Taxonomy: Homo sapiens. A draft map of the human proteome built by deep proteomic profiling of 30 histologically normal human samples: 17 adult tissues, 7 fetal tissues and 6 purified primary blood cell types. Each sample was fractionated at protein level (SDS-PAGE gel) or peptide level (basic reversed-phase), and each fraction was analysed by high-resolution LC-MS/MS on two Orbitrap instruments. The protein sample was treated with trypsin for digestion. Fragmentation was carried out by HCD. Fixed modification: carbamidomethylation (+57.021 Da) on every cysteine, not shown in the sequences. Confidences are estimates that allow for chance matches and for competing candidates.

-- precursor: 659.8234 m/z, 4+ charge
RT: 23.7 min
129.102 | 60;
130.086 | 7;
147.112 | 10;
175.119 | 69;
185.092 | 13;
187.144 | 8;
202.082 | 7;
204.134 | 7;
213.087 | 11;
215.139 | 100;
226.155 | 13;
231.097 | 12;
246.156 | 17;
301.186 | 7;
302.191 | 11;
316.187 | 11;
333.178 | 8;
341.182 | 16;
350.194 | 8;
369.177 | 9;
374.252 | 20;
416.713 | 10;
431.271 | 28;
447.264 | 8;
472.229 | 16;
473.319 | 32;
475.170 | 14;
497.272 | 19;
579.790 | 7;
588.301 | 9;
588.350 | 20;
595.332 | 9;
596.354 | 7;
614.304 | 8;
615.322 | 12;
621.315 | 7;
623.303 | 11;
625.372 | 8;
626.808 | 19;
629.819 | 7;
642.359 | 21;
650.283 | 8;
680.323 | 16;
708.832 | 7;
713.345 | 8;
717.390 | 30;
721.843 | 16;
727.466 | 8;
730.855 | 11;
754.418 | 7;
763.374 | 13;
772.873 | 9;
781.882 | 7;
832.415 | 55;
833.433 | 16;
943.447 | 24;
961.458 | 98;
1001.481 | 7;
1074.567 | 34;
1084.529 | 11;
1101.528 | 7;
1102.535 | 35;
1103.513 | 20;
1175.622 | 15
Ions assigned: 175.119: y1, 246.156: y2, 374.252: y3, 473.319: y4, 588.350: y5, 717.390: y6, 832.415: y7, 416.713: y7^2+, 961.458: y8, 588.301: y10^2+, 226.155: b2, 341.182: b3, 497.272: b5, 625.372: b6, 754.418: b7, 579.790: b11^2+, 623.303: b12^2+, 680.323: b13^2+, 730.855: b14^2+, 350.194: y6-H2O^2+, 943.447: y8-H2O, 472.229: y8-H2O^2+, 629.819: y11-H2O^2+, 614.304: b12-H2O^2+, 721.843: b14-H2O^2+, 185.092: PD-CO internal, 187.144: TI-CO internal, 202.082: SN internal, 213.087: PD internal, 215.139: TI internal, 231.097: TE internal, 316.187: TTI internal, 369.177: PDGV internal
Match: KPDGVKESTESSNTTIEDEDVKAR at M+1 [0.90]
Bonds covered: 17 of 23; Protein match: Calcium/calmodulin-dependent protein kinase type II subunit delta (CAMK2D, Q13557); Organism: Homo sapiens